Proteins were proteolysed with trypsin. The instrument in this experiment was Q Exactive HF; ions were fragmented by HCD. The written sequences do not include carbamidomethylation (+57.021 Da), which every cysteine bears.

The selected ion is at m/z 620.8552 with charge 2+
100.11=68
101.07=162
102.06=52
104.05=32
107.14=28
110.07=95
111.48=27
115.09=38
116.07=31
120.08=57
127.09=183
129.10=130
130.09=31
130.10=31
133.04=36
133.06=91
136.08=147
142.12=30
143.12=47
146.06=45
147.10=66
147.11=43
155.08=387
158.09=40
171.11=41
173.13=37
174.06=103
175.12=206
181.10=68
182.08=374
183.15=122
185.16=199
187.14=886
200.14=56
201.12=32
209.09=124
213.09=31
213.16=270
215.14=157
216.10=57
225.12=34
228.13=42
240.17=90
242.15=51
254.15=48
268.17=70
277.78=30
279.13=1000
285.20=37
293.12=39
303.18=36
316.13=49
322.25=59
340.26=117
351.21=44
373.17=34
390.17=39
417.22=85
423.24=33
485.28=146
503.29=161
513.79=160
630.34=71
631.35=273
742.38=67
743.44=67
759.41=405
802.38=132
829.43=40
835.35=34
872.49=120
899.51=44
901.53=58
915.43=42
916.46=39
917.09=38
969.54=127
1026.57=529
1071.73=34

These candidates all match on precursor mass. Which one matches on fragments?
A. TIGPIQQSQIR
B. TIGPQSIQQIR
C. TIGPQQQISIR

(A)

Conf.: 0.99
Ions assigned:
101.07,Q immonium
158.09,y1-NH3
175.12,y1
187.14,a2
215.14,b2
254.15,b3-H2O
268.17,int(IGP)
351.21,b4-H2O
485.28,y8^2
503.29,y4
513.79,y9^2
631.35,y5
742.38,y6-NH3
759.41,y6
872.49,y7
969.54,y8
1026.57,y9